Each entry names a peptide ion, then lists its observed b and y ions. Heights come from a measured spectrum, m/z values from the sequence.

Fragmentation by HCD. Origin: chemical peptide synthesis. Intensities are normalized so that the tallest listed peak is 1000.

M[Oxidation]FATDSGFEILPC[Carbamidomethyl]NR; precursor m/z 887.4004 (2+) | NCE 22
BEGIN PEAKS
	175.119 / 10 (y1)
	295.111 / 120 (b2)
	366.148 / 110 (b3)
	449.193 / 30 (y3)
	467.196 / 40 (b4)
	546.245 / 1000 (y4)
	582.223 / 70 (b5)
	659.329 / 320 (y5)
	669.255 / 40 (b6)
	726.276 / 20 (b7)
	740.348 / 20 (y13++)
	772.413 / 90 (y6)
	873.345 / 40 (b8)
	901.456 / 90 (y7)
	1002.387 / 70 (b9)
	1048.524 / 50 (y8)
	1105.546 / 90 (y9)
	1115.471 / 170 (b10)
	1192.578 / 110 (y10)
	1228.555 / 310 (b11)
	1307.605 / 100 (y11)
	1408.653 / 150 (y12)
	1479.690 / 80 (y13)
END PEAKS

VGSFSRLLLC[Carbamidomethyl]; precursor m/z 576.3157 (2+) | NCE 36
BEGIN PEAKS
	157.097 / 160 (b2)
	179.048 / 1000 (y1)
	244.129 / 60 (b3)
	292.133 / 260 (y2)
	634.331 / 140 (b6)
	674.402 / 90 (y5)
	747.415 / 140 (b7)
	761.434 / 430 (y6)
	860.499 / 330 (b8)
	908.502 / 210 (y7)
	973.583 / 180 (b9)
	995.534 / 300 (y8)
	1052.556 / 710 (y9)
END PEAKS

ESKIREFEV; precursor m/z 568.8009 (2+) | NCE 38
BEGIN PEAKS
	118.086 / 450 (y1)
	307.685 / 70 (b5++)
	445.740 / 90 (b7++)
	510.261 / 70 (b8++)
	614.362 / 130 (b5)
	679.341 / 550 (y5)
	743.405 / 90 (b6)
	792.425 / 1000 (y6)
	890.473 / 380 (b7)
	920.520 / 380 (y7)
	1007.552 / 160 (y8)
	1019.516 / 140 (b8)
END PEAKS

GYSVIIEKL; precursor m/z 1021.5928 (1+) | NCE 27
BEGIN PEAKS
	221.092 / 30 (b2)
	260.197 / 240 (y2)
	308.124 / 130 (b3)
	389.239 / 340 (y3)
	407.193 / 650 (b4)
	502.324 / 520 (y4)
	520.277 / 1000 (b5)
	615.408 / 290 (y5)
	633.361 / 560 (b6)
	714.476 / 90 (y6)
	762.403 / 470 (b7)
	801.508 / 150 (y7)
	890.498 / 240 (b8)
END PEAKS

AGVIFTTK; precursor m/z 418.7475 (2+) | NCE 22
BEGIN PEAKS
	129.066 / 110 (b2)
	147.113 / 30 (y1)
	228.134 / 330 (b3)
	248.160 / 50 (y2)
	305.184 / 40 (y5++)
	341.218 / 50 (b4)
	349.208 / 100 (y3)
	354.718 / 190 (y6++)
	383.229 / 20 (y7++)
	496.277 / 610 (y4)
	609.361 / 1000 (y5)
	708.429 / 220 (y6)
	765.451 / 340 (y7)
END PEAKS

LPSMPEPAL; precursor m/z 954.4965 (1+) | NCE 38
BEGIN PEAKS
	132.102 / 40 (y1)
	203.139 / 180 (y2)
	211.144 / 500 (b2)
	298.176 / 430 (b3)
	300.192 / 1000 (y3)
	429.217 / 80 (b4)
	526.287 / 60 (y5)
	655.312 / 20 (b6)
	657.328 / 20 (y6)
END PEAKS

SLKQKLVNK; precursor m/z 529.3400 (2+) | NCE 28
BEGIN PEAKS
	147.113 / 280 (y1)
	201.123 / 180 (b2)
	261.156 / 460 (y2)
	329.218 / 80 (b3)
	360.224 / 170 (y3)
	365.235 / 20 (y6++)
	399.266 / 20 (b7++)
	429.282 / 1000 (y7++)
	456.287 / 40 (b8++)
	457.277 / 160 (b4)
	473.308 / 210 (y4)
	485.824 / 190 (y8++)
	585.372 / 100 (b5)
	601.403 / 250 (y5)
	698.456 / 140 (b6)
	729.462 / 660 (y6)
	797.524 / 320 (b7)
	857.557 / 550 (y7)
	911.567 / 180 (b8)
END PEAKS

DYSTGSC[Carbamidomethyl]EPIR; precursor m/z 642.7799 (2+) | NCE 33
BEGIN PEAKS
	175.119 / 300 (y1)
	279.098 / 340 (b2)
	288.203 / 40 (y2)
	366.130 / 160 (b3)
	385.256 / 410 (y3)
	460.219 / 60 (y8++)
	514.298 / 140 (y4)
	674.329 / 280 (y5)
	761.361 / 370 (y6)
	818.383 / 1000 (y7)
	919.430 / 590 (y8)
	1006.462 / 950 (y9)
END PEAKS

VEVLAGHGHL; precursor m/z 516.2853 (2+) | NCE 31
BEGIN PEAKS
	132.102 / 40 (y1)
	229.118 / 1000 (b2)
	269.161 / 70 (y2)
	296.154 / 30 (y6++)
	326.182 / 100 (y3)
	328.187 / 370 (b3)
	352.696 / 80 (y7++)
	402.230 / 230 (y8++)
	441.271 / 40 (b4)
	450.738 / 70 (b9++)
	463.241 / 80 (y4)
	466.751 / 90 (y9++)
	512.308 / 10 (b5)
	520.263 / 290 (y5)
	591.300 / 530 (y6)
	704.384 / 490 (y7)
	803.452 / 460 (y8)
	900.469 / 30 (b9)
	932.495 / 90 (y9)
END PEAKS

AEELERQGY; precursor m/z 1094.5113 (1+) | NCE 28
BEGIN PEAKS
	330.130 / 220 (b3)
	367.161 / 90 (y3)
	443.214 / 100 (b4)
	523.262 / 700 (y4)
	572.256 / 170 (b5)
	728.357 / 740 (b6)
	765.389 / 600 (y6)
	856.416 / 180 (b7)
	894.432 / 1000 (y7)
	913.437 / 200 (b8)
END PEAKS

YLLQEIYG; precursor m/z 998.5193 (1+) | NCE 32
BEGIN PEAKS
	239.103 / 140 (y2)
	277.155 / 1000 (b2)
	352.187 / 30 (y3)
	390.239 / 290 (b3)
	481.229 / 20 (y4)
	518.297 / 190 (b4)
	609.288 / 20 (y5)
	647.340 / 510 (b5)
	760.424 / 90 (b6)
END PEAKS

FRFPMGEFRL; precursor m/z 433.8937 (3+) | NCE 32
BEGIN PEAKS
	132.102 / 40 (y1)
	226.126 / 50 (b3++)
	274.653 / 20 (b4++)
	288.203 / 30 (y2)
	304.177 / 330 (b2)
	435.271 / 360 (y3)
	451.245 / 1000 (b3)
	548.298 / 10 (b4)
	564.314 / 80 (y4)
	621.336 / 770 (y5)
	679.338 / 40 (b5)
	736.360 / 50 (b6)
	752.376 / 110 (y6)
END PEAKS

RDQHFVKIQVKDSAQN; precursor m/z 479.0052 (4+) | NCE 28
BEGIN PEAKS
	133.061 / 1000 (y1)
	261.119 / 117 (y2)
	269.130 / 183 (b4++)
	272.135 / 433 (b2)
	332.156 / 33 (y3)
	342.664 / 217 (b5++)
	392.198 / 117 (b6++)
	400.194 / 117 (b3)
	417.903 / 17 (b10+++)
	456.246 / 117 (b7++)
	460.602 / 50 (b11+++)
	498.944 / 100 (b12+++)
	512.788 / 83 (b8++)
	527.955 / 100 (b13+++)
	537.253 / 200 (b4)
	547.962 / 33 (y14+++)
	551.634 / 500 (b14+++)
	576.817 / 100 (b9++)
	594.320 / 350 (b15+++)
	615.346 / 17 (y11++)
	626.352 / 183 (b10++)
	662.310 / 17 (y6)
	684.321 / 33 (b5)
	688.880 / 33 (y12++)
	690.399 / 50 (b11++)
	747.912 / 33 (b12++)
	783.390 / 67 (b6)
	791.428 / 17 (b13++)
	826.947 / 50 (b14++)
END PEAKS

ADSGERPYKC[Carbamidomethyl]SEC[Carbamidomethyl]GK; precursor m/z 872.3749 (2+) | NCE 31
BEGIN PEAKS
	147.113 / 23 (y1)
	187.071 / 23 (b2)
	204.134 / 91 (y2)
	364.165 / 273 (y3)
	493.208 / 45 (y4)
	580.240 / 91 (y5)
	616.269 / 136 (b6)
	642.795 / 68 (y10++)
	735.827 / 45 (y12++)
	740.270 / 114 (y6)
	770.811 / 136 (b13++)
	779.343 / 1000 (y13++)
	799.322 / 45 (b14++)
	868.365 / 45 (y7)
	876.385 / 68 (b8)
	1004.480 / 91 (b9)
	1128.481 / 91 (y9)
	1164.510 / 45 (b10)
	1380.585 / 91 (b12)
END PEAKS